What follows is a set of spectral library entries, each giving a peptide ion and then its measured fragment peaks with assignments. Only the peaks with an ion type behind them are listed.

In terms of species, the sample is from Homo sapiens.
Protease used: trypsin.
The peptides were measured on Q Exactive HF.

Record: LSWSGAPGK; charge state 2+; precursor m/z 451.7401
70.066 229 imm P
84.081 187 imm K-NH3
86.097 999 imm L/I
129.102 231 y1-H2O
130.086 154 y1-NH3
147.113 335 y1
159.092 410 imm W
173.128 242 a2
201.123 222 b2
204.135 51 y2
246.124 47 internal SW-CO
274.119 52 internal SW
301.187 470 y3
429.246 98 y5
516.277 233 y6
702.355 153 y7
789.383 81 y8
ID confidence: confident, 99%

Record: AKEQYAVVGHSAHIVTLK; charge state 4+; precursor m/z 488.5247
136.076 999 imm Y
147.113 648 y1
183.113 108 b2-NH3
200.140 132 b2
260.197 335 y2
361.246 143 y3
460.310 106 y4
531.808 170 y10++
581.338 215 y11++
603.285 140 b5-NH3
691.345 196 b6
868.519 231 y8
ID confidence: confident, 99%

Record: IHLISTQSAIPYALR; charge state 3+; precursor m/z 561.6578
136.075 46 imm Y
175.119 108 y1
201.124 163 internal IS
251.150 107 b2
310.182 89 y5++
332.160 47 internal PYA
359.241 60 y3
364.234 138 b3
431.743 61 b8-H2O++
477.317 87 b4
522.303 109 y4
564.350 37 b5
602.329 45 y5-NH3
619.356 999 y5
647.387 51 b6-H2O
665.399 41 b6
732.442 92 y6
793.460 46 b7
803.478 36 y7
862.481 100 b8-H2O
880.487 42 b8
890.510 71 y8
933.514 101 b9-H2O
951.525 104 b9
ID confidence: confident, 99%

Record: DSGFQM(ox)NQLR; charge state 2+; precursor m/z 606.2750
84.044 91 imm Q-NH3
86.096 89 imm L/I
101.071 147 imm Q
120.080 999 imm F
175.071 235 a2
175.118 439 y1
177.102 350 internal GF-CO
185.055 259 b2-H2O
203.066 163 b2
205.096 108 internal GF
242.076 593 b3-H2O
260.087 244 b3
276.133 86 internal FQ
288.202 339 y2
379.160 168 a4
403.202 84 y6++
407.154 93 b4
416.259 169 y3
513.276 72 y4-NH3
530.302 440 y4
613.339 333 y5-CH4SO
677.336 598 y5
741.397 491 y6-CH4SO
788.367 198 y6-NH3
805.393 582 y6
888.463 74 y7-CH4SO
945.484 112 y8-CH4SO
952.462 73 y7
1009.487 71 y8
ID confidence: confident, 99%